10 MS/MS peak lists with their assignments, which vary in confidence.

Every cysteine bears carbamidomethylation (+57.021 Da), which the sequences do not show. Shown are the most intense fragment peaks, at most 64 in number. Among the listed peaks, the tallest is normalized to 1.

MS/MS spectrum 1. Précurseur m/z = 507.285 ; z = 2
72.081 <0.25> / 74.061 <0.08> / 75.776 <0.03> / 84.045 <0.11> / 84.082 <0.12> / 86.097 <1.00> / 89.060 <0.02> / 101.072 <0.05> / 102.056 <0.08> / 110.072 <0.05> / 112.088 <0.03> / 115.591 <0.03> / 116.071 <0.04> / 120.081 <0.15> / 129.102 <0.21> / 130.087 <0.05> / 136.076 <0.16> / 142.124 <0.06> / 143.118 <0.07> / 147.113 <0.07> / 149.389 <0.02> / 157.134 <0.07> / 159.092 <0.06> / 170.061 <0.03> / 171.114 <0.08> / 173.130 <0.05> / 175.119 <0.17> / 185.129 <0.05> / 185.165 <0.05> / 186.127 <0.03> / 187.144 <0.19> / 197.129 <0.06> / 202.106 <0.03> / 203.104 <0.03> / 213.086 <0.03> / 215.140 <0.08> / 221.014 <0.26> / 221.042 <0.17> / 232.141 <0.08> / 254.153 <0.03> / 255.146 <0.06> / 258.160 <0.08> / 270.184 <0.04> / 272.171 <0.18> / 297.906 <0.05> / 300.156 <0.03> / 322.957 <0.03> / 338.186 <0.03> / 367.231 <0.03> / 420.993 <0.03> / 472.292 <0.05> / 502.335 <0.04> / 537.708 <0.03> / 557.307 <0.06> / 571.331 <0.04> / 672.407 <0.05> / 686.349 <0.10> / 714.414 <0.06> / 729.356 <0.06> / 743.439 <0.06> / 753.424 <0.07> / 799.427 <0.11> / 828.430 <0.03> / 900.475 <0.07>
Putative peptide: ITLS[+27.9949]AVEPR (90%)
Mods: formylation on S4; Intensity explained: 50%; Bond coverage: 6 of 8
Marked peaks: [(72.081, "imm. V"), (74.061, "imm. T"), (84.045, "imm. E-H2O"), (86.097, "imm. L/I"), (102.056, "imm. E"), (112.088, "imm. R-NH3"), (143.118, "internal AV-CO"), (171.114, "internal AV"), (175.119, "y1"), (187.144, "a2"), (197.129, "b2-H2O"), (215.140, "b2"), (255.146, "y2-NH3"), (272.171, "y2"), (300.156, "internal LS[+27.9949]A"), (571.331, "y5"), (686.349, "y6"), (799.427, "y7"), (900.475, "y8")]

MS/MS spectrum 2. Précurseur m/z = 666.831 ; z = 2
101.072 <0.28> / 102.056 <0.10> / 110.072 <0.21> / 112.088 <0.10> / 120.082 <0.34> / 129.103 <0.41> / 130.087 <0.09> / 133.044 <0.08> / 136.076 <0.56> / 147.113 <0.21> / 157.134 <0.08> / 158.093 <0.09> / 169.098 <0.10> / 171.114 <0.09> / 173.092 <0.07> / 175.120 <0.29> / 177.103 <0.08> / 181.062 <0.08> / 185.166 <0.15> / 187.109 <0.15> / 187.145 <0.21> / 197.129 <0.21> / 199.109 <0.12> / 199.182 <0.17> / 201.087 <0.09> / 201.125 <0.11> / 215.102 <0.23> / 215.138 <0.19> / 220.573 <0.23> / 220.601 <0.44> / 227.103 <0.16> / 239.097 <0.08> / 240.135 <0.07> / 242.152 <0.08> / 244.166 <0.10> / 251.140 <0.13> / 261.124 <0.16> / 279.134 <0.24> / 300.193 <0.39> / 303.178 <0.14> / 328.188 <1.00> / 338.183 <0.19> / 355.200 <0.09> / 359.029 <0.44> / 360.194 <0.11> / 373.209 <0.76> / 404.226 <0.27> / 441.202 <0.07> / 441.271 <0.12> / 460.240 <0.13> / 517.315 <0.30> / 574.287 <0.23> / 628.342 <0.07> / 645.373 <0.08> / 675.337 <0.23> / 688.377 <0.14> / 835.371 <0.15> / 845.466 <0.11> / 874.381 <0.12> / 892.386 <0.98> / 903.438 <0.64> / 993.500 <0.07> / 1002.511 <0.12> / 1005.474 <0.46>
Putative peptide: [+27.9949]-SVIIGCTGGSPEK (70%); or S[+27.9949]VIIGCTGGSPEK (15%); or none of these (15%)
The peaks do not settle the modification site.
Marked peaks for the leading candidate: [(102.056, "imm. E"), (129.103, "y1-H2O"), (130.087, "y1-NH3"), (133.044, "imm. C(cam)"), (147.113, "y1"), (187.109, "a2"), (215.102, "b2"), (279.134, "y6-NH3 2+"), (300.193, "a3"), (328.188, "b3"), (355.200, "y3-H2O"), (373.209, "y3"), (441.271, "b4"), (460.240, "y4"), (574.287, "y6"), (675.337, "y7"), (835.371, "y8"), (874.381, "y9-H2O"), (892.386, "y9"), (1005.474, "y10")]

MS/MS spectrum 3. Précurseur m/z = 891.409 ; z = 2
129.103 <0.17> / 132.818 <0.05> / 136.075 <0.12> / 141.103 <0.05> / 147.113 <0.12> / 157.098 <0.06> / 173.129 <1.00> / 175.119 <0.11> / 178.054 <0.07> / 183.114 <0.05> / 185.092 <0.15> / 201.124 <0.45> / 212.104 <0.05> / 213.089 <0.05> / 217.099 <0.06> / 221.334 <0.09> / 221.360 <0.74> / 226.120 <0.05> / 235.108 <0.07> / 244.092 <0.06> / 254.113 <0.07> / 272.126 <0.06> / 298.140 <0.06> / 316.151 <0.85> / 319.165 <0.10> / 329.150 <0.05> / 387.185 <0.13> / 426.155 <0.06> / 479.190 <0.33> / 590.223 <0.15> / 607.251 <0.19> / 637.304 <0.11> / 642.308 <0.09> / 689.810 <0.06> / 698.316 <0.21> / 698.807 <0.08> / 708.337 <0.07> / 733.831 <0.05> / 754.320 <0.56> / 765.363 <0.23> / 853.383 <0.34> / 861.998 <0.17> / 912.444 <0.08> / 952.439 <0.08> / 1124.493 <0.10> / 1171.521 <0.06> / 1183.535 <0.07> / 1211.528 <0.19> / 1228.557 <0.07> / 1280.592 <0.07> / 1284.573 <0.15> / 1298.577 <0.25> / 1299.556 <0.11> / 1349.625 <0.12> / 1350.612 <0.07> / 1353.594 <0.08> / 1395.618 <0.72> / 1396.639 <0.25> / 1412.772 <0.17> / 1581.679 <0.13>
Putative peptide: TVDAPSSGS[+27.9949]VVFQCGDK (75%); or TVDAPSS[+27.9949]GSVVFQCGDK (5%); or none of these (20%)
The peaks do not settle the modification site.
Marked peaks for the leading candidate: [(129.103, "y1-H2O"), (147.113, "y1"), (157.098, "internal PS-CO"), (173.129, "a2"), (183.114, "b2-H2O"), (185.092, "internal PS"), (201.124, "b2"), (254.113, "internal PSS-H2O"), (272.126, "internal PSS"), (298.140, "b3-H2O"), (316.151, "b3"), (319.165, "y3"), (387.185, "b4"), (479.190, "y4"), (590.223, "y5-NH3"), (607.251, "y5"), (689.810, "y13-NH3 2+"), (698.316, "y13 2+"), (733.831, "y14 2+"), (754.320, "y6"), (853.383, "y7"), (952.439, "y8"), (1124.493, "y10"), (1211.528, "y11"), (1298.577, "y12"), (1395.618, "y13"), (1581.679, "y15")]

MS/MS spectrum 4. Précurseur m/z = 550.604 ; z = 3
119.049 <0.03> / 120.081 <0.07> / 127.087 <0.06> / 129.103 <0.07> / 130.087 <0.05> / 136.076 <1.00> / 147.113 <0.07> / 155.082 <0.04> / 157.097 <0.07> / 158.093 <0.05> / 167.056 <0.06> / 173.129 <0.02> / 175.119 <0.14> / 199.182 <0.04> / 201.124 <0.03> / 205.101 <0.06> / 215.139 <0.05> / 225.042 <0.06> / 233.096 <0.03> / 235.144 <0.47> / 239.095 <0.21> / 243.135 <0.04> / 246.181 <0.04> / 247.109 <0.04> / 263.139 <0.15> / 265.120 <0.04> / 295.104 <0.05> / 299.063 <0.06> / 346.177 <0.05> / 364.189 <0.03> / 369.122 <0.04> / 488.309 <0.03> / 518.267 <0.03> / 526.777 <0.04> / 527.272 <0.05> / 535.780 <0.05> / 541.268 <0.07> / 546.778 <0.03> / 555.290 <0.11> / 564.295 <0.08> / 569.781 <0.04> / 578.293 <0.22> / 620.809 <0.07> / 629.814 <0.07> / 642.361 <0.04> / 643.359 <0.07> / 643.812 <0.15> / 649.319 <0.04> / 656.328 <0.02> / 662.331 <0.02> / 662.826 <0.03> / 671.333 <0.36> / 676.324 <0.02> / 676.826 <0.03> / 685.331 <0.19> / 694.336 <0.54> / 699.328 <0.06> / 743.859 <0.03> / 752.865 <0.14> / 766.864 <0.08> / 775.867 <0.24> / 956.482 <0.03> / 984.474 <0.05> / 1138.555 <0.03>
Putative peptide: VYTMGPPREELSS[+27.9949]R (15%); or VYTMGPPREELS[+27.9949]SR (15%); or none of these (70%)
The peaks do not settle the modification site.
Marked peaks for the leading candidate: [(127.087, "internal GP-CO"), (136.076, "imm. Y"), (155.082, "internal GP"), (158.093, "y1-NH3"), (173.129, "internal LS-CO"), (175.119, "y1"), (201.124, "internal LS"), (205.101, "internal TM-CO"), (215.139, "internal EL-CO"), (233.096, "internal TM"), (235.144, "a2"), (243.135, "internal EL"), (247.109, "internal YT-H2O"), (263.139, "b2"), (265.120, "internal YT"), (346.177, "b3-H2O"), (364.189, "b3"), (541.268, "y9-NH3 2+"), (569.781, "y10-NH3 2+"), (578.293, "y10 2+"), (643.812, "y11 2+"), (685.331, "y12-H2O 2+"), (694.336, "y12 2+"), (766.864, "y13-H2O 2+"), (775.867, "y13 2+"), (984.474, "y8-NH3"), (1138.555, "y10-NH3")]

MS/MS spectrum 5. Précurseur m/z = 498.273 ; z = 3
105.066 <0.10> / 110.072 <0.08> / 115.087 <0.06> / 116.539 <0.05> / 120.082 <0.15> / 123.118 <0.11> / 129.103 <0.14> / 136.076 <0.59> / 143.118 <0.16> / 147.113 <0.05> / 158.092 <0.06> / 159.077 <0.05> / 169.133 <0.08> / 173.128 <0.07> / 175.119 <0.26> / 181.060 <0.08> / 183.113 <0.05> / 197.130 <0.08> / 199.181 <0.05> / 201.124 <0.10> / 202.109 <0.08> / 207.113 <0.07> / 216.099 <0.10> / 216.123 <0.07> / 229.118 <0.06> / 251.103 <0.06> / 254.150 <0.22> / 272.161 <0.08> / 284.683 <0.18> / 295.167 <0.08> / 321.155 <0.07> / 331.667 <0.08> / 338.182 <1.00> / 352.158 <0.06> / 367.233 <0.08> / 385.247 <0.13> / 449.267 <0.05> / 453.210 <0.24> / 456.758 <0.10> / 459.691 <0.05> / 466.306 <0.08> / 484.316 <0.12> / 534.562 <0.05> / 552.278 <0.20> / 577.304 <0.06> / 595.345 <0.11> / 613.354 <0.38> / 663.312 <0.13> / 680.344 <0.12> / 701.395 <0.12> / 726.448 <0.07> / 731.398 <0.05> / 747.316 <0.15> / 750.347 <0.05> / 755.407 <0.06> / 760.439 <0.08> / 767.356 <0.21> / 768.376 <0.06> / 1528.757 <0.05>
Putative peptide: E[+14.0157]KIVEISQVDYR (50%); or EK[+14.0157]IVEISQVDYR (40%)
The peaks do not settle the modification site.
Marked peaks for the leading candidate: [(136.076, "imm. Y"), (158.092, "y1-NH3"), (173.128, "internal IS-CO"), (175.119, "y1"), (183.113, "internal IS-H2O"), (201.124, "internal IS"), (216.099, "internal SQ"), (229.118, "internal VE"), (254.150, "b2-H2O"), (272.161, "b2"), (321.155, "y2-NH3"), (331.667, "y5-H2O 2+"), (338.182, "y2"), (367.233, "b3-H2O"), (385.247, "b3"), (453.210, "y3"), (466.306, "b4-H2O"), (484.316, "b4"), (552.278, "y4"), (595.345, "b5-H2O"), (613.354, "b5"), (663.312, "y5-NH3"), (680.344, "y5"), (726.448, "b6"), (750.347, "y6-NH3"), (767.356, "y6")]

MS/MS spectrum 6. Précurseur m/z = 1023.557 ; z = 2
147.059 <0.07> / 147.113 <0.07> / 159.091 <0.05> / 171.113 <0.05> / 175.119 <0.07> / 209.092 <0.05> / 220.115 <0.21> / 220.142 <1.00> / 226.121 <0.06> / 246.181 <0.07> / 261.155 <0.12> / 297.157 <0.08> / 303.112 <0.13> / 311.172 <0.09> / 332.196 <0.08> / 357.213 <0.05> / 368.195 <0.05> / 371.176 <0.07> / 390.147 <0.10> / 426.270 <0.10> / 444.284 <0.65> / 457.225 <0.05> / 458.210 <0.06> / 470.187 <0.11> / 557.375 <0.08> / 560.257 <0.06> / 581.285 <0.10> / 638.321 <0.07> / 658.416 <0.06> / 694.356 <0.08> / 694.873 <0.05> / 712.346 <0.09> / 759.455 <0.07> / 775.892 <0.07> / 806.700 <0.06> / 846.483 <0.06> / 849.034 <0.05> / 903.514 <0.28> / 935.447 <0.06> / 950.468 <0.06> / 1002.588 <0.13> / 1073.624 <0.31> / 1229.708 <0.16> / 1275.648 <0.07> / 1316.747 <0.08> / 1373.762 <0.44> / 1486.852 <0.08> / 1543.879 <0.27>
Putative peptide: [+43.0058]-AGMSLGLGSGVAVGSTTLPTVK (75%); or none of these (25%)
Marked peaks: [(147.113, "y1"), (171.113, "internal LG"), (246.181, "y2"), (303.112, "b3"), (390.147, "b4"), (426.270, "y4-H2O"), (444.284, "y4"), (557.375, "y5"), (560.257, "b6"), (658.416, "y6"), (712.346, "b8-H2O"), (759.455, "y7"), (846.483, "y8"), (903.514, "y9"), (1002.588, "y10"), (1073.624, "y11"), (1229.708, "y13"), (1316.747, "y14"), (1373.762, "y15"), (1486.852, "y16"), (1543.879, "y17")]

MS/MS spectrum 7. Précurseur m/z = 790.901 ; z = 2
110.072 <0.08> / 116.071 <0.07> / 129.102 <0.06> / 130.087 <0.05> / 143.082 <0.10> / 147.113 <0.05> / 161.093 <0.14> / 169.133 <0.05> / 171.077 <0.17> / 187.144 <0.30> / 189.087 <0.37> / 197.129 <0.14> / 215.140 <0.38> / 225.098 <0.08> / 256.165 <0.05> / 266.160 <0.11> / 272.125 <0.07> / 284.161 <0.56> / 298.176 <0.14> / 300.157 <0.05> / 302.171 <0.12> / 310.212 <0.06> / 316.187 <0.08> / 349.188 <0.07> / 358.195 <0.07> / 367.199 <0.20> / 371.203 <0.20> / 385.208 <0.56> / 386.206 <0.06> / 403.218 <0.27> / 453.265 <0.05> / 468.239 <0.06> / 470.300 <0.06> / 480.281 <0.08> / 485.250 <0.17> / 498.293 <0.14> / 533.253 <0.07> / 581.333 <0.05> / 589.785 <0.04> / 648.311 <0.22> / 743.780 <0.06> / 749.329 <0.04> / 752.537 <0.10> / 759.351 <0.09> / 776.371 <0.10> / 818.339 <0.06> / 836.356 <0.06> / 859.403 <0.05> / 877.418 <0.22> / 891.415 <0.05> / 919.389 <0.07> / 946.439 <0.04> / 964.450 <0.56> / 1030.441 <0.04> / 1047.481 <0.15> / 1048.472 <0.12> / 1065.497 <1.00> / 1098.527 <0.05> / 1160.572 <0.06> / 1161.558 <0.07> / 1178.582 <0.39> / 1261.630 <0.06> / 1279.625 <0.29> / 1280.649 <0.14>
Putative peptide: STLTLTSTQYNSHK (99%)
Mods: none; Intensity explained: 80%; Bond coverage: 11 of 13
Marked peaks: [(110.072, "imm. H"), (129.102, "y1-H2O"), (130.087, "y1-NH3"), (147.113, "y1"), (161.093, "a2"), (171.077, "b2-H2O"), (187.144, "internal TL-CO"), (189.087, "b2"), (197.129, "internal TL-H2O"), (215.140, "internal TL"), (225.098, "internal SH"), (266.160, "y2-H2O"), (284.161, "b3-H2O"), (298.176, "internal TLT-H2O"), (302.171, "b3"), (316.187, "internal TLT"), (371.203, "y3"), (385.208, "b4-H2O"), (403.218, "b4"), (485.250, "y4"), (498.293, "b5-H2O"), (533.253, "y9 2+"), (648.311, "y5"), (776.371, "y6"), (859.403, "y7-H2O"), (877.418, "y7"), (946.439, "y8-H2O"), (964.450, "y8"), (1047.481, "y9-H2O"), (1048.472, "y9-NH3"), (1065.497, "y9"), (1160.572, "y10-H2O"), (1161.558, "y10-NH3"), (1178.582, "y10"), (1261.630, "y11-H2O"), (1279.625, "y11")]

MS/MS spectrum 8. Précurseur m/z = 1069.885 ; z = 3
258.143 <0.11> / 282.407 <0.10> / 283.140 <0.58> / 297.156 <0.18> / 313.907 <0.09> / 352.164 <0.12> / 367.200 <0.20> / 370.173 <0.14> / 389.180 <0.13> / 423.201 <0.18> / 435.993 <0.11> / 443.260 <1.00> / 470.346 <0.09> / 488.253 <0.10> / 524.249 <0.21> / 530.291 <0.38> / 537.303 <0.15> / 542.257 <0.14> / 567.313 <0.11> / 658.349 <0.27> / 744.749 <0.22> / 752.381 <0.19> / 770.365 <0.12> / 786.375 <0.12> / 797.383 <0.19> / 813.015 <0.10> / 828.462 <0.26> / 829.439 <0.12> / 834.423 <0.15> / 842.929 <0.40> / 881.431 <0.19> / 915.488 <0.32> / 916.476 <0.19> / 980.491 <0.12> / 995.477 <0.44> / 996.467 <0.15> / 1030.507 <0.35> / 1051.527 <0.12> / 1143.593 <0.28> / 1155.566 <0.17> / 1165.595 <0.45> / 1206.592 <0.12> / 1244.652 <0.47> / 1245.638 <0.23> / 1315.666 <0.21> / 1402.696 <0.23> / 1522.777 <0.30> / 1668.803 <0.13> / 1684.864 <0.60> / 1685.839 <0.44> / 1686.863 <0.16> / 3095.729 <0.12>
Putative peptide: AVPTPASLGQENPLFPGQSATLDSGIQSPAQK at M+1 (90%)
Mods: none; Intensity explained: 62%; Bond coverage: 16 of 31
Marked peaks: [(258.143, "y2-NH3"), (283.140, "internal PGQ"), (297.156, "internal PAQ"), (370.173, "internal PGQS"), (443.260, "y4"), (530.291, "y5"), (537.303, "b6"), (542.257, "internal PGQSAT"), (567.313, "internal PTPASL"), (658.349, "y6"), (828.462, "y8"), (834.423, "y17-NH3 2+"), (842.929, "y17 2+"), (915.488, "y9"), (916.476, "y18 2+"), (980.491, "y29 3+"), (1030.507, "y10"), (1051.527, "b11"), (1143.593, "y11"), (1165.595, "b12"), (1244.652, "y12"), (1315.666, "y13"), (1402.696, "y14"), (1522.777, "b15"), (1684.864, "y17")]

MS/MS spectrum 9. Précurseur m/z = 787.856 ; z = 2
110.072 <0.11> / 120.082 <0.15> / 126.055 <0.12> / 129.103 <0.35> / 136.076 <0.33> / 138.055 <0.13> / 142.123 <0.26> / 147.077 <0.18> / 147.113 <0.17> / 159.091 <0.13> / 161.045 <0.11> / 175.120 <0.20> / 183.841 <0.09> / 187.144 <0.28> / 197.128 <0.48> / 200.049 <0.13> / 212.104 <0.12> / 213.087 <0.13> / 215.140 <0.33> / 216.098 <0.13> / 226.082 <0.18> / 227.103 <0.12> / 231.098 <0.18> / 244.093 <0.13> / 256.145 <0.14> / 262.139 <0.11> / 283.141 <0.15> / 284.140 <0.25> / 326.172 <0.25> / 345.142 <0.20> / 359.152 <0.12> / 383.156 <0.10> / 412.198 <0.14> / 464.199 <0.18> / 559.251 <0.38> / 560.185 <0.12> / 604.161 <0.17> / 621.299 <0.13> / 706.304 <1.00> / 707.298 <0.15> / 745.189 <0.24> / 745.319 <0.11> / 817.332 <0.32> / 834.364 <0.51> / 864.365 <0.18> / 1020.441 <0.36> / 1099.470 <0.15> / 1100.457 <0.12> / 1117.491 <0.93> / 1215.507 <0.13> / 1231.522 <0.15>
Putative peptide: LTENPWQGNASS[+27.9949]DK (55%); or LTENPWQGNAS[+27.9949]SDK (30%)
The peaks do not settle the modification site.
Marked peaks for the leading candidate: [(129.103, "y1-H2O"), (147.113, "y1"), (159.091, "imm. W"), (187.144, "a2"), (197.128, "b2-H2O"), (212.104, "internal NP"), (213.087, "internal TE-H2O"), (215.140, "b2"), (216.098, "internal EN-CO"), (226.082, "internal EN-H2O"), (231.098, "internal TE"), (244.093, "internal EN"), (256.145, "internal PW-CO"), (262.139, "y2"), (284.140, "internal PW"), (326.172, "b3-H2O"), (345.142, "y7-NH3 2+"), (359.152, "y3-H2O"), (412.198, "internal PWQ"), (464.199, "y4"), (559.251, "y10 2+"), (706.304, "y7"), (817.332, "y8-NH3"), (834.364, "y8"), (1020.441, "y9"), (1099.470, "y10-H2O"), (1100.457, "y10-NH3"), (1117.491, "y10"), (1231.522, "y11")]

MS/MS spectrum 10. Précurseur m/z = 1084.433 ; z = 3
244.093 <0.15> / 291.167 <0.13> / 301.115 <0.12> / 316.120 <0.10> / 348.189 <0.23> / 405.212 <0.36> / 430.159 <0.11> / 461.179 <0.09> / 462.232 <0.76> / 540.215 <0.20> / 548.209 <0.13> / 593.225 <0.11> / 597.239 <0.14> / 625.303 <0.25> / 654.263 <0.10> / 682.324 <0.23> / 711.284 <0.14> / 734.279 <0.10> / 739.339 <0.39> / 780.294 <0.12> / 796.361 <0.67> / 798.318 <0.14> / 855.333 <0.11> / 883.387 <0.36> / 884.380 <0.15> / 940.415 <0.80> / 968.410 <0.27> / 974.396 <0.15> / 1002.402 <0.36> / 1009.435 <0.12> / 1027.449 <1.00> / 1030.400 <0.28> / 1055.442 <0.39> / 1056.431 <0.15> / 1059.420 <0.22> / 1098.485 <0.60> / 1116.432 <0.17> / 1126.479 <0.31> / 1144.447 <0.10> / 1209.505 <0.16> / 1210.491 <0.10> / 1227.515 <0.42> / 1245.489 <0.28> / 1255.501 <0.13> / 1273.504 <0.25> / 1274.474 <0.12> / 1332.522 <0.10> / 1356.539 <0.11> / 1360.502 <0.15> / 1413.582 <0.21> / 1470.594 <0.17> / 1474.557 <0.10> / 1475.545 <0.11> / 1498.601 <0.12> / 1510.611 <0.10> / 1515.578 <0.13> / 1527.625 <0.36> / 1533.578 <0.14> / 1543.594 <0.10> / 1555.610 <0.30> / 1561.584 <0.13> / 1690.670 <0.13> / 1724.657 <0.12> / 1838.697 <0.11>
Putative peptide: GGSGGSHGGGSGFGGES[+27.9949]GGSYGGGEEASGSGGGYGGGSGK (55%); or GGSGGSHGGGSGFGGESGGS[+27.9949]YGGGEEASGSGGGYGGGSGK (30%); or none of these (15%)
The peaks do not settle the modification site.
Marked peaks for the leading candidate: [(244.093, "internal GGE"), (291.167, "y3"), (301.115, "internal GGGE"), (316.120, "b5"), (348.189, "y4"), (405.212, "y5"), (462.232, "y6"), (540.215, "b7"), (597.239, "b8"), (625.303, "y7"), (654.263, "b9"), (682.324, "y8"), (711.284, "b10"), (739.339, "y9"), (780.294, "b11-H2O"), (796.361, "y10"), (798.318, "b11"), (855.333, "b12"), (883.387, "y11"), (940.415, "y12"), (1002.402, "b13"), (1009.435, "y13-H2O"), (1027.449, "y13"), (1059.420, "b14"), (1098.485, "y14"), (1116.432, "b15"), (1209.505, "y15-H2O"), (1210.491, "y15-NH3"), (1227.515, "y15"), (1245.489, "b16"), (1332.522, "a17"), (1356.539, "y33 2+"), (1360.502, "b17"), (1413.582, "y17"), (1470.594, "y18"), (1474.557, "b19"), (1510.611, "y19-NH3"), (1515.578, "b38-H2O 2+"), (1527.625, "y19"), (1543.594, "b20-H2O"), (1561.584, "b20"), (1690.670, "y20"), (1724.657, "b21"), (1838.697, "b23")]

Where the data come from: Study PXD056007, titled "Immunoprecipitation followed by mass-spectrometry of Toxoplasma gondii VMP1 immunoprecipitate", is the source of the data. The biological material was derived from Toxoplasma gondii RH. Recorded for this sample: strain: RH TIR1; material: tachyzoites grown in human foreskin fibroblasts; genotype: VMP1 auxin-inducible degron, HA-tagged; treatment: no auxin (IAA); time: 48 h post-infection; extract: anti-HA immunoprecipitate. Digestion protease: trypsin. Acquisition details: instrument Q Exactive HF, fragmentation HCD.